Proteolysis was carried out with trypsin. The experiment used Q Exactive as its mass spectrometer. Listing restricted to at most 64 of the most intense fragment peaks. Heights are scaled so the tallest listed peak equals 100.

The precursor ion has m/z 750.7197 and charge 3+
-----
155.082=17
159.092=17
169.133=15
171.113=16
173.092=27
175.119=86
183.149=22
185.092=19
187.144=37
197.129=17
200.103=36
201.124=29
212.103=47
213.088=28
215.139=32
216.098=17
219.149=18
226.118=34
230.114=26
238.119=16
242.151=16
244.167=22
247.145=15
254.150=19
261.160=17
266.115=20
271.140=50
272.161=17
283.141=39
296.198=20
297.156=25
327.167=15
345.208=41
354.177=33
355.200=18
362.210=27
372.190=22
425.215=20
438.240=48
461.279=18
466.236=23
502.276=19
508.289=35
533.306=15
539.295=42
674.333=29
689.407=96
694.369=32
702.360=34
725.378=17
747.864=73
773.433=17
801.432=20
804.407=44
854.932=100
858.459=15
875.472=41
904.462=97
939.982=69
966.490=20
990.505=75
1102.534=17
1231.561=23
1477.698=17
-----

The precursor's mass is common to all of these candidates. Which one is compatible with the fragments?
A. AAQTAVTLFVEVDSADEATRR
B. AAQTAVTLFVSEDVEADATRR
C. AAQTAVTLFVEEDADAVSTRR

AAQTAVTLFVEEDADAVSTRR, listed as C.

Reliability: 0.99
Assignments: 155.082: int(TA-H2O), 171.113: int(AV), 173.092: int(TA), 175.119: y1, 187.144: int(TL-CO), 197.129: int(TL-H2O), 200.103: int(AQ), 201.124: int(VT), 212.103: int(QT-H2O), 215.139: int(TL), 219.149: int(FV-CO), 230.114: int(QT), 247.145: int(FV), 254.150: int(TAV-H2O), 261.160: int(LF), 271.140: b3, 272.161: int(TAV), 345.208: y6++, 354.177: b4-H2O, 362.210: int(TLF), 372.190: b4, 425.215: b5-H2O, 438.240: y8++, 461.279: int(VTLF), 502.276: y4-NH3, 674.333: y12++, 689.407: y6, 747.864: y13++, 804.407: y14++, 854.932: y15++, 875.472: y8, 904.462: y16++, 939.982: y17++, 990.505: y9, 1231.561: y11-NH3, 1477.698: y13-NH3